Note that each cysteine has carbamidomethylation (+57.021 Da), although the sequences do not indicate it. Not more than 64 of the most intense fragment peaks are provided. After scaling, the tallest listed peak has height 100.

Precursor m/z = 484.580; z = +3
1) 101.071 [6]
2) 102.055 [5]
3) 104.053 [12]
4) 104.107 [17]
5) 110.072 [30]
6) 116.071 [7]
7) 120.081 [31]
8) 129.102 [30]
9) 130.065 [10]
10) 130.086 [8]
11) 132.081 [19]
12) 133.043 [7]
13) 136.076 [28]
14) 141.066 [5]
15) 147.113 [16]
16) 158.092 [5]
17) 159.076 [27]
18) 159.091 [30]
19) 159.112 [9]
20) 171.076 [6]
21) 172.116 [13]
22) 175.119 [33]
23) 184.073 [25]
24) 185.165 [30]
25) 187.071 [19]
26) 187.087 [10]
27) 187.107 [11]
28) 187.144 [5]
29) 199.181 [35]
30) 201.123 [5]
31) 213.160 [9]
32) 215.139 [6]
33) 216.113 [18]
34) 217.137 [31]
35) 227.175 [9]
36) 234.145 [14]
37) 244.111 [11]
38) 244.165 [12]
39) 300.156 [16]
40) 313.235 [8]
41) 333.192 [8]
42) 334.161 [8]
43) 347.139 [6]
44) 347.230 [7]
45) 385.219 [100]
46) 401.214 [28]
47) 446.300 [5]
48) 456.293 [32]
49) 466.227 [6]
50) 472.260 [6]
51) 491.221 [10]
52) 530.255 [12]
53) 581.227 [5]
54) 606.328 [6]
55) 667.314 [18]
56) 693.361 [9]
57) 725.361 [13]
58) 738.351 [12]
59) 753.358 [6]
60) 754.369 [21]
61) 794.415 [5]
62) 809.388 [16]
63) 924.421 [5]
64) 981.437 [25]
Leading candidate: DALVSTATSCVISK
Reliability: 0.90
Formula: C60H106N16O23S
Backbone bonds with an ion: 9 of 13
Protein: Anchored cell wall protein 5 (acw-5, Q1K686)
Taxon: Neurospora crassa
Measured neutral mass: 1450.718 Da
Residues whose order the peaks leave open: D1-A2, V4-A7
Assigned peaks:
147.11	y1
234.15	y2
347.23	y3
446.30	y4
606.33	y5
693.36	y6
794.42	y7
187.07	b2
300.16	b3
129.10	y1-H2O
130.09	y1-NH3
215.14	y4-NH3 2+
159.08	a2
133.04	imm(C(cam))

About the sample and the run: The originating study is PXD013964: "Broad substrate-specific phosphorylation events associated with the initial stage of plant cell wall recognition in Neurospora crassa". The material is from Neurospora crassa. Sample details: strain: FGSC 2489; genotype: wild type; medium: Vogel's salts, pre-grown on 2% sucrose; treatment: glucomannodextrins; dose: 2 mM; time: 2 minute. Enzyme used for proteolysis: trypsin. Instrument | Q Exactive.